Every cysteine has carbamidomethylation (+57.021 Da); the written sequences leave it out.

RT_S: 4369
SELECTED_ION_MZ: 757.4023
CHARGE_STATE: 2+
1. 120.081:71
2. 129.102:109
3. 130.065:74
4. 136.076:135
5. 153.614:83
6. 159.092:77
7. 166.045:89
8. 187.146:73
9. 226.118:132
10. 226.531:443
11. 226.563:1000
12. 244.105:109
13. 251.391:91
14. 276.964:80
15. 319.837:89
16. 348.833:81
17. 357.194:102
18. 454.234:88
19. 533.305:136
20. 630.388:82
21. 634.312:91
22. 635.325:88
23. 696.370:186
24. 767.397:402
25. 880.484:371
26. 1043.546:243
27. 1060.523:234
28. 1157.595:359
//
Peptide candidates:
#1 VGSLNYLAYGLSTR, probability 0.90
Mods: none
Calculated monoisotopic mass: 1512.7936 Da
Matched intensity: 44%
Bond coverage: 6 of 13
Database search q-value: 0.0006
Protein: CHAT domain-containing protein (FOMPIDRAFT_83684, S8FYU5)
Position in protein: 426-439
Order not shown by the fragments: V1-L4, G10-R14
What each peak is:
533.305 y5
696.370 y6
767.397 y7
880.484 y8
1043.546 y9
1157.595 y10
634.312 b6
226.118 b3-H2O
454.234 b5-NH3
129.102 a2
136.076 immonium Y

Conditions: Biological source: Fomitopsis pinicola. Protein digestion was performed with trypsin. Instrument = Orbitrap Exploris 480.